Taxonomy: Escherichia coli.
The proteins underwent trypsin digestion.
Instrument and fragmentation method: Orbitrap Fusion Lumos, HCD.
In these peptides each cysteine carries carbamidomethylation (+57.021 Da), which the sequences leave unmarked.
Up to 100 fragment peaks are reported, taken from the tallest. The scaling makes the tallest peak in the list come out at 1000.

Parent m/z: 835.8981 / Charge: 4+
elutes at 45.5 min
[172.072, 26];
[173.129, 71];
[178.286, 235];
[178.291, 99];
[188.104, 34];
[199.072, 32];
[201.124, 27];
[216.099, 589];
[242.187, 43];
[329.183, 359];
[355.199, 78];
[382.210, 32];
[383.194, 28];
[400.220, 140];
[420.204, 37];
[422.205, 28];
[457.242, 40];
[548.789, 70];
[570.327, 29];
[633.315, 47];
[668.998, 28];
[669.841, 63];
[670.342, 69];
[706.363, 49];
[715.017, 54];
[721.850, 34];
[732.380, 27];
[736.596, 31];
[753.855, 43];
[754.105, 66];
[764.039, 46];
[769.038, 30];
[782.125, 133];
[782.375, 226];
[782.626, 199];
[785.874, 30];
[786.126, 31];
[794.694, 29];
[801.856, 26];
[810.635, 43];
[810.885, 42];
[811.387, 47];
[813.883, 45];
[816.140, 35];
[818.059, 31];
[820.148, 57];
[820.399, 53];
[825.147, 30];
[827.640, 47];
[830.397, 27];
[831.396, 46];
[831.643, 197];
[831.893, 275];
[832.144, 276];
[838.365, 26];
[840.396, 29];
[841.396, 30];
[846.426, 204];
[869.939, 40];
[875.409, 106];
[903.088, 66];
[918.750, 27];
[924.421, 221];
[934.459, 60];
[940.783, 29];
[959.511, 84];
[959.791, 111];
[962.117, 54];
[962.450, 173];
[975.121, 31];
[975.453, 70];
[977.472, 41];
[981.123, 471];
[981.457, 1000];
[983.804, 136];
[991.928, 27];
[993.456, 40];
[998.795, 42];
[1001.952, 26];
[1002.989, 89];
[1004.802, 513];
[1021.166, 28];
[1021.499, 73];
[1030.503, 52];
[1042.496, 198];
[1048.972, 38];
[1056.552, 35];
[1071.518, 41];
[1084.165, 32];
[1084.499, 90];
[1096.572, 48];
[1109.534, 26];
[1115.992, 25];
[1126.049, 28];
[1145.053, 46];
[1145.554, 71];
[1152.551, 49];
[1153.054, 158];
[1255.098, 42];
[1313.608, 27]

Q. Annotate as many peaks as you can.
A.
y3 420.204
y5 633.315
y6 732.380
y7 846.426
y8 959.511
y9 1096.572
y9++ 548.789
y12++ 669.841
y16++ 869.939
y17++ 934.459
y18++ 1002.989
y18+++ 668.998
y19++ 1071.518
y20++ 1145.053
y21+++ 818.059
y22++ 1255.098
y23+++ 875.409
y24+++ 924.421
y25+++ 962.117
y26+++ 981.123
y27+++ 1004.802
y27++++ 753.855
y28+++ 1042.496
y28++++ 782.125
y29++++ 810.635
b2 216.099
b3 329.183
b4 400.220
b5 457.242
b6 570.327
b14++ 801.856
b18++ 1001.952
b22+++ 794.694
b2-NH3 199.072
b4-H2O 382.210
b4-NH3 383.194
a2 188.104
precursor-H2O++++ 831.396
precursor-NH3++++ 831.643
internal SI-CO 173.129
internal SI 201.124
y12++ M+1 670.342
y27++++ M+1 754.105
y28++++ M+1 782.375
y28++++ M+2 782.626
y29++++ M+1 810.885
precursor-NH3++++ M+1 831.893
precursor-NH3++++ M+2 832.144
y25+++ M+1 962.450
y26+++ M+1 981.457
y20++ M+1 1145.554

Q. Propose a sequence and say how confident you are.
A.
- TNLAGLM(ox)DGYFHHEASIEGGQHLNVNVMNR	0.99